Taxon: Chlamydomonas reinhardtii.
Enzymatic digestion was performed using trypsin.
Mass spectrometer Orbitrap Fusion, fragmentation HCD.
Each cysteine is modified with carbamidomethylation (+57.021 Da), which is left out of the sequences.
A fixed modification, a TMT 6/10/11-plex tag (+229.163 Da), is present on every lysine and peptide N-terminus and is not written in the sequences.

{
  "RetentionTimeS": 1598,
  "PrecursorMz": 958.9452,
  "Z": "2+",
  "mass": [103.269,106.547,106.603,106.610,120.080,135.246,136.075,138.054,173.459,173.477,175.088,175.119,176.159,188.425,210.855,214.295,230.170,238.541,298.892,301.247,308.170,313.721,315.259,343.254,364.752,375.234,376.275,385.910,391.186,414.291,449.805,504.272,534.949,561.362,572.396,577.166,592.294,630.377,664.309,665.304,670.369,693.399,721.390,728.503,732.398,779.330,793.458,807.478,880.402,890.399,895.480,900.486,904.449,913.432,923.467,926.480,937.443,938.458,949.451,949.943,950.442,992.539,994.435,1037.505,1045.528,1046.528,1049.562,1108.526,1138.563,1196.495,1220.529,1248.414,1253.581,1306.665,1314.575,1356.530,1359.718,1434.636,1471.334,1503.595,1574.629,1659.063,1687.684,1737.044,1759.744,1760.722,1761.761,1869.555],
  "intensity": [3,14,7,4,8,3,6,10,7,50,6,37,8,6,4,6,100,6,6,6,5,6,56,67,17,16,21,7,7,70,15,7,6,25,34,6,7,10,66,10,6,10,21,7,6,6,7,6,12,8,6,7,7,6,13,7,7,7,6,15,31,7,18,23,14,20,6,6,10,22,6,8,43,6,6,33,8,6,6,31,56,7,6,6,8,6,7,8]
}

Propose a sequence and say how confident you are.
IAFCW[Oxidation]NTDCESLR
How sure: probable

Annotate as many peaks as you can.
120.08  imm(F)
175.12  y1
230.17  cleaved tag
315.26  a1
343.25  b1
375.23  y3
414.29  b2
504.27  y4
561.36  b3
664.31  y5
693.40  a4
721.39  b4
779.33  y6
923.47  b5
949.94  precursor-H2O 2+
950.44  precursor-NH3 2+
994.44  y8
1037.51  b6
1138.56  b7
1196.50  y9
1253.58  b8
1356.53  y10
1503.60  y11
1574.63  y12

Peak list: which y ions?
y1, y3, y4, y5, y6, y8, y9, y10, y11 and y12.

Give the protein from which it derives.
Uncharacterized protein (CHLRE_07g321400v5, A0A2K3DJ22), residues 1086 to 1098.

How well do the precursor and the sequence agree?
We calculate m/z 958.9453, so the error is -0.1 ppm.